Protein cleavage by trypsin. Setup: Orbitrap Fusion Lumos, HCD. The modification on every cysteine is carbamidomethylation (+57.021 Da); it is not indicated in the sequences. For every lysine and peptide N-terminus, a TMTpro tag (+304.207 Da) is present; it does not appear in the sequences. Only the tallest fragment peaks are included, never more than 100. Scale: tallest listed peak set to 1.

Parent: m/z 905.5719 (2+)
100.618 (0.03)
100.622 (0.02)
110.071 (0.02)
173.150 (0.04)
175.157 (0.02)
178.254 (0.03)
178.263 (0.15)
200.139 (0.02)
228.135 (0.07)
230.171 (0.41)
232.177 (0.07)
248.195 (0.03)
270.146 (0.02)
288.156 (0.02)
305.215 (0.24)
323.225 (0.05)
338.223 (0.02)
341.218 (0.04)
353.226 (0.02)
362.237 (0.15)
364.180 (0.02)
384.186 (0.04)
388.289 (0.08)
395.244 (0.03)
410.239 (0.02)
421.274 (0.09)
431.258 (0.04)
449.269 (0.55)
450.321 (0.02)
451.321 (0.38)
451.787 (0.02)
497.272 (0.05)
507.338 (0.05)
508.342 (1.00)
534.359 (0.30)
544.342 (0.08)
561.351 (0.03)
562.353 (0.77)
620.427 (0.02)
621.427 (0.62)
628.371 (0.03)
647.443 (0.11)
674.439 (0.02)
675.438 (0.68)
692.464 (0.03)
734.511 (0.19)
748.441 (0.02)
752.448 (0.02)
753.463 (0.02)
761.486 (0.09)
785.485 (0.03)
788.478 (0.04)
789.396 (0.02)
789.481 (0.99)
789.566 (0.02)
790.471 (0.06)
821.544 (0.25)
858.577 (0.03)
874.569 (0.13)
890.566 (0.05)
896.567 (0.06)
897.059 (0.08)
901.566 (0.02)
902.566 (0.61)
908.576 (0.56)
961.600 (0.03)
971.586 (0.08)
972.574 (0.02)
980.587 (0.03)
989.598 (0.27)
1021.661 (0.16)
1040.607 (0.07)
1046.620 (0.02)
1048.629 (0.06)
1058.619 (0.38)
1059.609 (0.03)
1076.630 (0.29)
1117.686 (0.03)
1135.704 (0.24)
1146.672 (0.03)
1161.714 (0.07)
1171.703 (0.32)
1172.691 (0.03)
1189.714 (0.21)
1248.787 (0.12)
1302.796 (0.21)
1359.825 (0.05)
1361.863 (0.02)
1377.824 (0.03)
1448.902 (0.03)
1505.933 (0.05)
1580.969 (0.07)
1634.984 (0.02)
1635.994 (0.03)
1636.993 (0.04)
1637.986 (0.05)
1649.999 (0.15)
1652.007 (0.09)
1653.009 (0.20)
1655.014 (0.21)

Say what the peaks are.
451.32 [y1 +K]; 508.34 [y2 +G]; 621.43 [y3 +I]; 734.51 [y4 +I]; 821.54 [y5 +S]; 908.58 [y6 +S]; 1021.66 [y7 +I]; 1135.70 [y8 +N]; 1248.79 [y9 +I]; 1361.86 [y10 +I]; 1448.90 [y11 +S]; 362.24 [b1 +G]; 449.27 [b2 +S]; 562.35 [b3 +I]; 675.44 [b4 +I]; 789.48 [b5 +N]; 902.57 [b6 +I]; 989.60 [b7 +S]; 1076.63 [b8 +S]; 1189.71 [b9 +I]; 1302.80 [b10 +I]; 1359.83 [b11 +G]; 890.57 [y6-H2O]; 1117.69 [y8-H2O]; 431.26 [b2-H2O]; 544.34 [b3-H2O]; 971.59 [b7-H2O]; 972.57 [b7-NH3]; 1058.62 [b8-H2O]; 1059.61 [b8-NH3]; 1171.70 [b9-H2O]; 1172.69 [b9-NH3]; 421.27 [a2]; 534.36 [a3]; 647.44 [a4]; 761.49 [a5]; 874.57 [a6]; 961.60 [a7]; 1048.63 [a8]; 1161.71 [a9]; 896.57 [parent-H2O^2]; 897.06 [parent-NH3^2]; 200.14 [internal-IN-CO]; 228.14 [internal-IN]; 270.15 [internal-ISS-H2O]; 288.16 [internal-ISS]; 341.22 [internal-IIN]; 305.22 [whole tag]

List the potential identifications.
- GSIINISSIIGK | very strong, 99%

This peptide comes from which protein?
(3R)-3-hydroxyacyl-CoA dehydrogenase (Hsd17b8, P50171), residues 147 to 158.

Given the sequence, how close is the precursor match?
The theoretical m/z is 905.5683, which gives an error of +4.0 ppm.